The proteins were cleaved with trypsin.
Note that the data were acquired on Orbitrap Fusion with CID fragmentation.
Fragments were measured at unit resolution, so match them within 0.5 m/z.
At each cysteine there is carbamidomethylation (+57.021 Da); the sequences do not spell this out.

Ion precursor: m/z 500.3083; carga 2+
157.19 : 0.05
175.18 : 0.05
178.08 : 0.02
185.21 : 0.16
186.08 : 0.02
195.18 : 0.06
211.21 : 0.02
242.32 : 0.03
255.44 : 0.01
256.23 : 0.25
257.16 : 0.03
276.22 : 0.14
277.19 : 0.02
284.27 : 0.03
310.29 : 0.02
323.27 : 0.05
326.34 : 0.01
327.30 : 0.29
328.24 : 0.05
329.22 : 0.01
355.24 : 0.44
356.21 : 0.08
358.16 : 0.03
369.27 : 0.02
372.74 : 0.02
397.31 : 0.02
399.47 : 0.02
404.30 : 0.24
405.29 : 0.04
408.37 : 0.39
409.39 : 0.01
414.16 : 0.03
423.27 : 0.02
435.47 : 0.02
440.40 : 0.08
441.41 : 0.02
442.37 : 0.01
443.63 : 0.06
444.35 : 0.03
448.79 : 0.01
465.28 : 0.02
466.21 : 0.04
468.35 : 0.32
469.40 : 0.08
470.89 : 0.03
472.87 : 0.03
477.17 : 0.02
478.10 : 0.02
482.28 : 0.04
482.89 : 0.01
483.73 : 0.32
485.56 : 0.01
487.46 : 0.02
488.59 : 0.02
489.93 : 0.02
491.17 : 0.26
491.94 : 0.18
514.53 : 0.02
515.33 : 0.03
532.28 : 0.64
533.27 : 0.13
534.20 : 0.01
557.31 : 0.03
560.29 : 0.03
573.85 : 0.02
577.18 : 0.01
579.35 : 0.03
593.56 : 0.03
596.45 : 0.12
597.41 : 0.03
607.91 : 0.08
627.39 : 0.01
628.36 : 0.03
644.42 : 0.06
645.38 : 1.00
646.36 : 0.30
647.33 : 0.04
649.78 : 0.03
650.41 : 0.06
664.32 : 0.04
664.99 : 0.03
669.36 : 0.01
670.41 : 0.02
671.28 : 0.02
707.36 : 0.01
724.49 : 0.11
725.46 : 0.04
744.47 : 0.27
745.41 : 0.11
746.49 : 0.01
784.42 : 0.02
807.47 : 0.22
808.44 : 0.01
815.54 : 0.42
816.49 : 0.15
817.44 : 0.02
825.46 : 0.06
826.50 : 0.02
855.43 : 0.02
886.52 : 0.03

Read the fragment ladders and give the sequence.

The precursor sits at m/z 500.3083 with charge 2+, so the neutral mass is 998.602 Da.

From the C-terminus, the y series, with water plus one proton (19.018) as its origin:
y1 175.18: +156.16 = R
y2 276.22: +101.04 = T
y3 404.30: +128.08 = K/Q
y4 532.28: +127.98 = K/Q
y5 645.38: +113.10 = L/I
y6 744.47: +99.09 = V
y7 815.54: +71.07 = A
y8 886.52: +70.98 = A
How far from the last y ion to MH+? 113.09 = L/I

Starting from a proton (1.007), the b series reads from the N-terminus:
b2 185.21: +184.20 = a mass that would fit A + L/I, or P + S
b3 256.23: +71.02 = A
b4 355.24: +99.01 = V
b5 468.35: +113.11 = L/I
b6 596.45: +128.10 = K/Q
b7 724.49: +128.04 = K/Q
b8 825.46: +100.97 = T
Step from the last b ion to MH+ less water: 156.14 = R

matched_peptide = LAAVIQQTR; calculated_mass = 998.587 Da. The mass differences alone cannot distinguish L from I or K from Q.

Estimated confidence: secure
Annotation: y(5) at 645.38 | y(4) at 532.28 | b(4) at 355.24 | y(7) at 815.54 | y(7)²⁺ at 408.37 | b(5) at 468.35 | y(5)+i at 646.36 | a(4) at 327.30 | y(6) at 744.47 | precursor-H2O²⁺ at 491.17 | b(3) at 256.23 | y(3) at 404.30 | b(8)-H2O at 807.47 | b(2) at 185.21 | y(7)+i at 816.49 | y(2) at 276.22 | y(4)+i at 533.27 | b(6) at 596.45 | b(7) at 724.49 | y(6)+i at 745.41 | b(5)+i at 469.40 | b(4)+i at 356.21 | a(5) at 440.40 | b(8) at 825.46 | y(1) at 175.18 | y(3)+i at 405.29 | b(7)+i at 725.46 | y(8) at 886.52 | y(4)-NH3 at 515.33 | b(6)-NH3 at 579.35 | b(6)+i at 597.41 | y(5)-NH3 at 628.36 | b(8)+i at 826.50